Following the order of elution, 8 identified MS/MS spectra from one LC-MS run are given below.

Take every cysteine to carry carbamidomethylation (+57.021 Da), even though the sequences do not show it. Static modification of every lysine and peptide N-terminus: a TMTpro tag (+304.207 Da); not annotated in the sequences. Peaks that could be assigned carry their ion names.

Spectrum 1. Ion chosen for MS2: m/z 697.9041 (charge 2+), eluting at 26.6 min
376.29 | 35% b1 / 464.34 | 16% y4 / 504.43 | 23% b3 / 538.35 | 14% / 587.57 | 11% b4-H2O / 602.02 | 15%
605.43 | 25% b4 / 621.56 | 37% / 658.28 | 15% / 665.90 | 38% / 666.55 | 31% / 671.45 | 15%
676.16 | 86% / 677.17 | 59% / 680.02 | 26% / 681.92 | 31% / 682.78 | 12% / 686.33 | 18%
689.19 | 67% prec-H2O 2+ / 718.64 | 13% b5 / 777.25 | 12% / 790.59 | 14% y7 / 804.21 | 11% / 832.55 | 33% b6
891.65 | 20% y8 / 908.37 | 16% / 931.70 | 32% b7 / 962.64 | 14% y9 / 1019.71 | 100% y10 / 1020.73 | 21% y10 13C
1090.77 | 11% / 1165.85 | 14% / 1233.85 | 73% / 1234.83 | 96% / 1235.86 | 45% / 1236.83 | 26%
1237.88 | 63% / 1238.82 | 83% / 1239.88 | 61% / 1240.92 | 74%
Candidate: AGATLNVSTTR (prob. 99%)
Monoisotopic mass: 1393.7850 Da | Explained intensity: 30% | From protein: Ankyrin repeat domain-containing protein 10 (ANKRD10, Q9NXR5)

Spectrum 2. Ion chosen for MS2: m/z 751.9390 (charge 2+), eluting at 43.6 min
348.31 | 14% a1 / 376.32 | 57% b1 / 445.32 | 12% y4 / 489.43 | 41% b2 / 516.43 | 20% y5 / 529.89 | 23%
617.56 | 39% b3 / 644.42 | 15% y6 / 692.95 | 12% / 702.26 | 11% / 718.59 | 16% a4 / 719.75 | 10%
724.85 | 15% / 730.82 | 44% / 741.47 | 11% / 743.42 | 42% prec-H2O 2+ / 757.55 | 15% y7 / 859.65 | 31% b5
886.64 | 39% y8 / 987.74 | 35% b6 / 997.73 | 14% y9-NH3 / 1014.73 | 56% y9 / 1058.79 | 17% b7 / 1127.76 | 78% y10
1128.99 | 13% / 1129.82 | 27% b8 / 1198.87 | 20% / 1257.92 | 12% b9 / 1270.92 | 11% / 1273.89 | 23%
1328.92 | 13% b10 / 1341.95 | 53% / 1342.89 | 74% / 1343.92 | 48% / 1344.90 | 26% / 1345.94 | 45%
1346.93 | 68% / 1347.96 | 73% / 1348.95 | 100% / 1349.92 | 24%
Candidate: ALQELQAAQAR (prob. 99%)
Monoisotopic mass: 1501.8537 Da | Explained intensity: 46% | From protein: KN motif and ankyrin repeat domain-containing protein 2 (KANK2, Q63ZY3)

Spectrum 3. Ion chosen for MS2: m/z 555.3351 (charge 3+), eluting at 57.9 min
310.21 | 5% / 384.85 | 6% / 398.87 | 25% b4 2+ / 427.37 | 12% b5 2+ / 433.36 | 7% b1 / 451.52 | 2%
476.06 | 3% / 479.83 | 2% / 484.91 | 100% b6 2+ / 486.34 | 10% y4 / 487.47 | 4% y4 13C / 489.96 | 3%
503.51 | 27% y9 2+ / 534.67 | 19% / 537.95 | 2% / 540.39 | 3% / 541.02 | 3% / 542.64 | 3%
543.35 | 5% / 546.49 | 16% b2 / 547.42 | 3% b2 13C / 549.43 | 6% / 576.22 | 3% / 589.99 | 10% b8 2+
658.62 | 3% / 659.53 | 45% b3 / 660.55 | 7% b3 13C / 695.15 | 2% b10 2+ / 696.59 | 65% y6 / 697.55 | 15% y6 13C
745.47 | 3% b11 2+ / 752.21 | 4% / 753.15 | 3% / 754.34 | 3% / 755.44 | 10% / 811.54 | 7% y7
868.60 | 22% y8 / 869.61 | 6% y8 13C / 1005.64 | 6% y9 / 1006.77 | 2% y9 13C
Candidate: QILHGDPLPLTR (prob. 99%)
Monoisotopic mass: 1662.9742 Da | Explained intensity: 82% | From protein: WD repeat and HMG-box DNA-binding protein 1 (WDHD1, O75717)

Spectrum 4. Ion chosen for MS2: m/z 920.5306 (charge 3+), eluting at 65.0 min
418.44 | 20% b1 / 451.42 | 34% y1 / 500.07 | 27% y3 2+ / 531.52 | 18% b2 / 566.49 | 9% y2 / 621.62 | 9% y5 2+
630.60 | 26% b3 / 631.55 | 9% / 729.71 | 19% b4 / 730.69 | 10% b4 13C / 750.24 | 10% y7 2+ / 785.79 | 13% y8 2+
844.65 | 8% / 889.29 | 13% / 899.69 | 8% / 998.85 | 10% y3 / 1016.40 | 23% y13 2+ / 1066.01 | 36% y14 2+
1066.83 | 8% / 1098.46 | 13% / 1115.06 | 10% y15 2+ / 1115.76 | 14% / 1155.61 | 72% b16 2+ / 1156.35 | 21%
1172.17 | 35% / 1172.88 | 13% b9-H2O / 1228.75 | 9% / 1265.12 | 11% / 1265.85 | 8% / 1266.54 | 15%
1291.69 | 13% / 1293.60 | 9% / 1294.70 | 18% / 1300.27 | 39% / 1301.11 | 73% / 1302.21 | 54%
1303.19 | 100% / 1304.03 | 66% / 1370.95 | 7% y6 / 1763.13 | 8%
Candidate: LLVVSESSAAQEQDKDK (prob. 99%)
Monoisotopic mass: 2758.5534 Da | Explained intensity: 40% | From protein: A-kinase anchor protein 13 (AKAP13, Q12802)

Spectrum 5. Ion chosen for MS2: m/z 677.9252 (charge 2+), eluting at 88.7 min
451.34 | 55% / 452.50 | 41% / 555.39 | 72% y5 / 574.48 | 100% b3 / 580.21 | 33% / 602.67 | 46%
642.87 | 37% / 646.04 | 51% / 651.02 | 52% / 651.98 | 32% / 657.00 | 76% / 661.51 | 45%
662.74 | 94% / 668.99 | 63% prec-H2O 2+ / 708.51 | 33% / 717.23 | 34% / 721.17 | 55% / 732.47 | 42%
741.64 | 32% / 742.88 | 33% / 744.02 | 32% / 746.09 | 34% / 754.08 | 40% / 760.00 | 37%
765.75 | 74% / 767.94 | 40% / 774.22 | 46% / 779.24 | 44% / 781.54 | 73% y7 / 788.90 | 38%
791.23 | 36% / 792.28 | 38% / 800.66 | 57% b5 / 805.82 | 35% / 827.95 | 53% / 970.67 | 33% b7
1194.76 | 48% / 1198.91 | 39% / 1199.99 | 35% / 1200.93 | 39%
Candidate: GLVPEGLPLR (prob. 90%)
Monoisotopic mass: 1353.8305 Da | Explained intensity: 21% | From protein: Trafficking kinesin-binding protein 1 (TRAK1, Q9UPV9)

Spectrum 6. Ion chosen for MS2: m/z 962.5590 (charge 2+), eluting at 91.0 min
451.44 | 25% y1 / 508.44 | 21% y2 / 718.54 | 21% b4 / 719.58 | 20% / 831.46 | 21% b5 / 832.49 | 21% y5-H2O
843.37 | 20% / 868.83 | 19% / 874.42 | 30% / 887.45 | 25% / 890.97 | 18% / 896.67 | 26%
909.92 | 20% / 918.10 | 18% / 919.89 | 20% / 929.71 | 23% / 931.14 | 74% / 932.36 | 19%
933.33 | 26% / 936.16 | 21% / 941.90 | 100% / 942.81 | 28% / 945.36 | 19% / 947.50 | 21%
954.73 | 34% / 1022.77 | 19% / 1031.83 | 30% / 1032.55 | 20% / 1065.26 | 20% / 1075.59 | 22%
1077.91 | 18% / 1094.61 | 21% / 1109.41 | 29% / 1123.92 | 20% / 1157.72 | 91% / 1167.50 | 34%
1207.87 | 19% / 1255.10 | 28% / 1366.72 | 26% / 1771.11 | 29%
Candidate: ANEVLENLTQGK (prob. 90%)
Monoisotopic mass: 1923.0922 Da | Explained intensity: 10% | From protein: Trafficking protein particle complex subunit 11 (TRAPPC11, Q7Z392)

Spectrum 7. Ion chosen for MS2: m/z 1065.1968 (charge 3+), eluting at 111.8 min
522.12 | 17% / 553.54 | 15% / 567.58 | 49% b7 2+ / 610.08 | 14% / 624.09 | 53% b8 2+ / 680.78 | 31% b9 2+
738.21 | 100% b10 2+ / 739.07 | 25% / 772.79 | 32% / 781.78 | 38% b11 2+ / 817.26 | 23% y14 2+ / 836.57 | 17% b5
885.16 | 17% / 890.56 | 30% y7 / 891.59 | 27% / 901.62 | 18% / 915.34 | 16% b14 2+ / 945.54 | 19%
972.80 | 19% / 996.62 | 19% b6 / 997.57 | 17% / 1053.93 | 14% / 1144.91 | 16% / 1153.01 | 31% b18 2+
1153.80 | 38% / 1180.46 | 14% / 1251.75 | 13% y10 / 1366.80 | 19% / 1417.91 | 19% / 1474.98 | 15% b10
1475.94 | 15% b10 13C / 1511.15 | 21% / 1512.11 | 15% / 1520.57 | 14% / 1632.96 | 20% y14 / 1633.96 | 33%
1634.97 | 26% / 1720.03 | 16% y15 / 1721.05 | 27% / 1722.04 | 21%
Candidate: SLTTECHLLDSPGLNCSNPFTQLER (prob. 90%)
Monoisotopic mass: 3192.5504 Da | Explained intensity: 50% | From protein: Disks large-associated protein 5 (DLGAP5, Q15398)

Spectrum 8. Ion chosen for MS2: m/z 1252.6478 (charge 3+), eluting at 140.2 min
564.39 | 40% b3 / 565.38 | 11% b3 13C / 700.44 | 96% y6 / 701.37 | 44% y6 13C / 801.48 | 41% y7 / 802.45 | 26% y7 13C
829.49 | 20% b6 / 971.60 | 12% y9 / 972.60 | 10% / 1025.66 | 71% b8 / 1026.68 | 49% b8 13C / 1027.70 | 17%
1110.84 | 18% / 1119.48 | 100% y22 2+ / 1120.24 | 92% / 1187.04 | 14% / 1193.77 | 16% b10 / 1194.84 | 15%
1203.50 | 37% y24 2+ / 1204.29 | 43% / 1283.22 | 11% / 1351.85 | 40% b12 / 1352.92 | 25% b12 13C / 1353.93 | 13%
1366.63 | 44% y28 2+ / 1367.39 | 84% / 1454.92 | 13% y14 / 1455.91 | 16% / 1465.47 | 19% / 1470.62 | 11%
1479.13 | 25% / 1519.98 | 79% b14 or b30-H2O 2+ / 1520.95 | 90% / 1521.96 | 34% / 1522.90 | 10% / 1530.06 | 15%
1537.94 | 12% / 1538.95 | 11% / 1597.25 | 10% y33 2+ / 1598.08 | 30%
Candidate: GAMPPAPVPAGTPAPPGPATMMPDGTLGLTPPTTER (prob. 90%)
Monoisotopic mass: 3754.9057 Da | Explained intensity: 57% | From protein: Non-POU domain-containing octamer-binding protein (NONO, Q15233)

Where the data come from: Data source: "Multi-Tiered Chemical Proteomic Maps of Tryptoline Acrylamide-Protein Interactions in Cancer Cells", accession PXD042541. The biological source of the sample is Homo sapiens. The study maps protein targets of stereochemically defined, alkyne-tagged tryptoline acrylamide electrophiles (stereoprobes) in human cancer cells. It combines protein-directed and cysteine-directed activity-based protein profiling of compound-treated cells. Each run appears to combine several compound treatments in one multiplexed sample. Human cancer cells treated with alkynylated stereoprobes; labelled proteins enriched and analysed by multiplexed chemoproteomic LC-MS/MS on Orbitrap Fusion/Eclipse. Sample details: strain: Ramos; material: cells. Digestion: trypsin. The peptide ions were fragmented by CID. Fragment masses are of low resolution, good to about 0.5 m/z.